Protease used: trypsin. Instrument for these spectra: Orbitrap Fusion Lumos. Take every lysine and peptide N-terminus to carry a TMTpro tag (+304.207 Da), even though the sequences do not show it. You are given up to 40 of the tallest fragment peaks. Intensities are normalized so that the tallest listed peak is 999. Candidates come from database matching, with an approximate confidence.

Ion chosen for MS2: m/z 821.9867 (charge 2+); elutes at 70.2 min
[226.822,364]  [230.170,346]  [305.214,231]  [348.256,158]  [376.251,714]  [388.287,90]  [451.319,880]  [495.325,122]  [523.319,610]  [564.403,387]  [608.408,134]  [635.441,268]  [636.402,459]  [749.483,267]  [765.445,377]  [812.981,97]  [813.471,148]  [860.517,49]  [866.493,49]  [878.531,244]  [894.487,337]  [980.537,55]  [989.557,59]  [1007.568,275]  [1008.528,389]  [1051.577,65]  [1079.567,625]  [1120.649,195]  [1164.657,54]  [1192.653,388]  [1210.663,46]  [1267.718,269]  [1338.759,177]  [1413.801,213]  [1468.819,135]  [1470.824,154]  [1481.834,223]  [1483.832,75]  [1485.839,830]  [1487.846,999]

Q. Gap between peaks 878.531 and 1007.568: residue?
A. The two peaks differ by 129.037; this matches glutamate (E), residue mass 129.043.

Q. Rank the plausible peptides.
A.
* AFIEENALK, probability 0.99

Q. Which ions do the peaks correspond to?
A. y1+ 451.319; b1+ 376.251; b7+ 1079.567; b2+ 523.319; b3+ 636.402; b6+ 1008.528; b8+ 1192.653; y2+ 564.403; b4+ 765.445; b5+ 894.487; y6+ 1007.568; y8+ 1267.718; y3+ 635.441; y4+ 749.483; y5+ 878.531; intact tag 305.214; y7+ 1120.649; a1+ 348.256; precursor-NH3++ 813.471; a3+ 608.408; a2+ 495.325; precursor-H2O++ 812.981; a7+ 1051.577; y6-H2O+ 989.557; a6+ 980.537; a8+ 1164.657; a5+ 866.493; y5-H2O+ 860.517